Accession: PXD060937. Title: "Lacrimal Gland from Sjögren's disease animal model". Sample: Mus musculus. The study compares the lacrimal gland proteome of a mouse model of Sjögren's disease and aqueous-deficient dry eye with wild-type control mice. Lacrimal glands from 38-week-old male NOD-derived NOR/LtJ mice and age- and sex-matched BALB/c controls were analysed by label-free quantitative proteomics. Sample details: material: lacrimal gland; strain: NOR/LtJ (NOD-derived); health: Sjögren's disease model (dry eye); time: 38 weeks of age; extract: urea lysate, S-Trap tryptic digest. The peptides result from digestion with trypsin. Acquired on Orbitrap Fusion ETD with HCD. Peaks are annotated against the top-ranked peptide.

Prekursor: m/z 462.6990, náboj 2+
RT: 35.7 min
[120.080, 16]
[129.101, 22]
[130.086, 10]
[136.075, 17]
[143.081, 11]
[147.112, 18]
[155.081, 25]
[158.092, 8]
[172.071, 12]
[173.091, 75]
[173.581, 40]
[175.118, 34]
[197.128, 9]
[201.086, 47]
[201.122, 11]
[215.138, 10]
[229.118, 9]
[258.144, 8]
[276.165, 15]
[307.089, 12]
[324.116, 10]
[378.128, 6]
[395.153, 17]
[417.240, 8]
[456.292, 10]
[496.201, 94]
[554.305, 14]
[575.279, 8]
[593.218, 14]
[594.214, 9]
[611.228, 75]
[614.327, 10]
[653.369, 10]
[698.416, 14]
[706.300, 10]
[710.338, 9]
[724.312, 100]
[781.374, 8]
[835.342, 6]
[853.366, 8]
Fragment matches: [(175.118, "y1"), (324.116, "y2"), (395.153, "y3"), (496.201, "y4"), (611.228, "y5"), (724.312, "y6"), (201.086, "b2"), (158.092, "y1-NH3"), (307.089, "y2-NH3"), (378.128, "y3-NH3"), (593.218, "y5-H2O"), (706.300, "y6-H2O"), (835.342, "y7-H2O"), (173.091, "a2"), (201.122, "int LD-CO"), (229.118, "int LD")]
Call: AELDTAC(+45.99)R (near certain)
PTMs: methylthio (MMTS) blocking on C7
Elemental formula: C35H61N11O14S2
Calculated monoisotopic mass: 923.3841 Da
Mass error: -0.7 ppm
Intensity explained: 62%
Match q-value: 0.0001
Neutral mass: 923.383 Da